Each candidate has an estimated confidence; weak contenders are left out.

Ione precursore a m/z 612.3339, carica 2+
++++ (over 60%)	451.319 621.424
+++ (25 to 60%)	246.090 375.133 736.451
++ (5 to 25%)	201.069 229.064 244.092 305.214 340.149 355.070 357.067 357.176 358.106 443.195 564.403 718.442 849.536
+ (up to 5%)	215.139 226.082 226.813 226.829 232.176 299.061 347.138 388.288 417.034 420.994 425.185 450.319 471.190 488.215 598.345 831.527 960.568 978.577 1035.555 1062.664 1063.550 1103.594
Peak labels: 226.082 (int(NE-H2O)) | 229.064 (b2-NH3) | 244.092 (int(NE)) | 246.090 (b2) | 305.214 (whole tag) | 347.138 (a3) | 357.176 (int(NEL)) | 358.106 (b3-NH3) | 375.133 (b3) | 451.319 (y1) | 471.190 (b4-NH3) | 488.215 (b4) | 564.403 (y2) | 621.424 (y3) | 718.442 (y4-H2O) | 736.451 (y4) | 831.527 (y5-H2O) | 849.536 (y5) | 960.568 (y6-H2O) | 978.577 (y6)
Best hit: MNELDGIK[+304.2071] (confidence 99%)
Theoretical neutral mass: 1222.6552 Da

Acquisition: Proteolysis: trypsin. The instrument in this experiment was Orbitrap Fusion Lumos.